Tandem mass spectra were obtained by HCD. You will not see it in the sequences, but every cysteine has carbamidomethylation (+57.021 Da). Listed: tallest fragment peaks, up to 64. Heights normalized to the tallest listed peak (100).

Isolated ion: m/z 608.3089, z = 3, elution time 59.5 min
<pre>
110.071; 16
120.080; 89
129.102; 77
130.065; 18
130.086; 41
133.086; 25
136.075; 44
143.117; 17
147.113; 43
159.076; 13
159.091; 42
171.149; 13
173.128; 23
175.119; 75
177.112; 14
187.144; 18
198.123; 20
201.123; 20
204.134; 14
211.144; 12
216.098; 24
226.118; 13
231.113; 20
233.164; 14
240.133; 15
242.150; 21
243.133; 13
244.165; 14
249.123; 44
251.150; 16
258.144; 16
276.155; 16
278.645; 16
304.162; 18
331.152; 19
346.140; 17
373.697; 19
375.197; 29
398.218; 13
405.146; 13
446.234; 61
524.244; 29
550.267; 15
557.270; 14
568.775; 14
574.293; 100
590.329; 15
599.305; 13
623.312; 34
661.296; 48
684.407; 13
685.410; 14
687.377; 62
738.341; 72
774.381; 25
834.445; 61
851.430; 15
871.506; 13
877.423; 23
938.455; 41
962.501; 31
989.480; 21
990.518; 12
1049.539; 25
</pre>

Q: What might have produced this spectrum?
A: KQM[Oxidation]EQISQFLQAAER
How sure: almost certain, 99%
Could also be: none found

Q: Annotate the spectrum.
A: 120.080 is b2-H2O 2+ | 173.128 is int IS-CO | 175.119 is y1 | 201.123 is int IS | 216.098 is int SQ | 240.133 is b2-NH3 | 242.150 is int QI | 278.645 is y5-H2O 2+ | 304.162 is y2 | 331.152 is b5 2+ | 375.197 is y3 | 405.146 is int QM[Oxidation]E | 446.234 is y4 | 557.270 is y5-NH3 | 568.775 is b9 2+ | 574.293 is y5 | 661.296 is b5 | 687.377 is y6 | 774.381 is b6 | 834.445 is y7 | 962.501 is y8 | 989.480 is b8 | 1049.539 is y9

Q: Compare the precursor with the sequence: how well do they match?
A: Error +0.3 ppm vs. calculated m/z 608.3087.

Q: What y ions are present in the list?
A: y1, y2, y3, y4, y5, y6, y7, y8 and y9.